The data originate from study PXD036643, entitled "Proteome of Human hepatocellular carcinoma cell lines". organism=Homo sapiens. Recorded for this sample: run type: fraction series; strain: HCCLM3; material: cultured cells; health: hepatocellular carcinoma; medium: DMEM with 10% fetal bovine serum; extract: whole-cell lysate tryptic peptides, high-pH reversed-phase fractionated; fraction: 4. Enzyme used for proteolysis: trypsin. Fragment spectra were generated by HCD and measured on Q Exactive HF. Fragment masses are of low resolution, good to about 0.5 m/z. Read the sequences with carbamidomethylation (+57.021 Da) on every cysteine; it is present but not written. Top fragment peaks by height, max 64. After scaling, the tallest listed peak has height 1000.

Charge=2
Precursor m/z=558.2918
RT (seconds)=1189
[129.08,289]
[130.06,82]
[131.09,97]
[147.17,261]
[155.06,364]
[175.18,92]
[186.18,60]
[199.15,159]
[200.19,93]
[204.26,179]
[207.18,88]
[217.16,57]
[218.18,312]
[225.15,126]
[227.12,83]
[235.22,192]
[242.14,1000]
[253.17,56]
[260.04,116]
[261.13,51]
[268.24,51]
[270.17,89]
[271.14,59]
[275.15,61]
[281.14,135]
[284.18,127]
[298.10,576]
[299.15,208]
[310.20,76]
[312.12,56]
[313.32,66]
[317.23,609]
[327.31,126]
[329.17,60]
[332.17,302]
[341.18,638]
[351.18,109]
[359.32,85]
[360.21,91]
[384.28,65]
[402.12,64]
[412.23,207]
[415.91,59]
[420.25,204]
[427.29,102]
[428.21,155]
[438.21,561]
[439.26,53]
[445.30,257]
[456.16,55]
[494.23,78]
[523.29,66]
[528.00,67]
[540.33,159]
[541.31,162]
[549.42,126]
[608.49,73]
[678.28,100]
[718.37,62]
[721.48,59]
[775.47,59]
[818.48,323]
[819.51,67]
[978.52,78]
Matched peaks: [(129.08, "y1-H2O+"), (147.17, "y1+"), (186.18, "y2-H2O+"), (204.26, "y2+"), (270.17, "a2+"), (298.10, "b2+"), (341.18, "y3+"), (420.25, "y4-H2O+"), (438.21, "y4+"), (439.26, "y4+ isotope"), (549.42, "p-H2O++"), (608.49, "y6+"), (678.28, "b6+"), (721.48, "y7+"), (775.47, "b7+"), (818.48, "y8+"), (819.51, "y8+ isotope"), (978.52, "y9+")]
Likeliest peptide: HCPLGIPHGK (firm)
Chemical formula: C49H78N16O12S
Calculated monoisotopic mass: 1114.5706 Da
Error: -1.4 ppm
From protein: HEAT repeat-containing protein 5A (HEATR5A, Q86XA9)
Taxon: Homo sapiens
Precursor neutral mass: 1114.569 Da